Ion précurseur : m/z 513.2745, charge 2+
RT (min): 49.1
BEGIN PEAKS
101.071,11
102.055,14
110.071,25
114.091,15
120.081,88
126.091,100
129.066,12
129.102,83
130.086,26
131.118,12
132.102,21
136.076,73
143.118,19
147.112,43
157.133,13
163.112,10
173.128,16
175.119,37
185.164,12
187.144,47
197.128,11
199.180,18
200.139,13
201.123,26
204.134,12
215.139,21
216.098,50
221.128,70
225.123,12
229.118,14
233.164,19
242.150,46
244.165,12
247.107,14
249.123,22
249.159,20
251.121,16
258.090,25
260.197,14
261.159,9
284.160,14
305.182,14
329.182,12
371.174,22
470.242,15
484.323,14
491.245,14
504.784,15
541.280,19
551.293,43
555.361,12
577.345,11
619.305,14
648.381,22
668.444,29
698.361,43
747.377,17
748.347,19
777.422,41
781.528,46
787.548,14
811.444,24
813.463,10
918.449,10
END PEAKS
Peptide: TFEAAAFLR
ID confidence: firm
Mods: none
Chemical formula: C48H72N12O13
Precursor error: +0.3 ppm
Matched intensity: 19%
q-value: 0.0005
Precursor neutral mass: 1024.534 Da
Peak identities:
120.081	immonium F
221.128	a2
777.422	y7
175.119	y1
648.381	y6
249.123	b2
102.055	immonium E
577.345	y5

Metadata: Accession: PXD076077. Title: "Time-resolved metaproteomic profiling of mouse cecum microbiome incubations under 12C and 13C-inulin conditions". Mouse cecal microbial communities were incubated anaerobically in diluted medium with inulin, either unlabeled or uniformly 13C-labeled, to trace substrate assimilation into proteins by proteomic stable isotope probing. Samples were taken over a 24-hour time course (0–24 h) with biological replicates and analysed by label-free metaproteomics. Cecal microbial cells incubated anaerobically at 37 °C in 10-fold diluted Gifu medium with 4 g/l inulin or U-13C-inulin; proteins trypsin-digested; label-free DDA LC-MS/MS on Orbitrap Fusion. Protein digestion was performed with trypsin. Instrument = Orbitrap Fusion; fragmentation = HCD.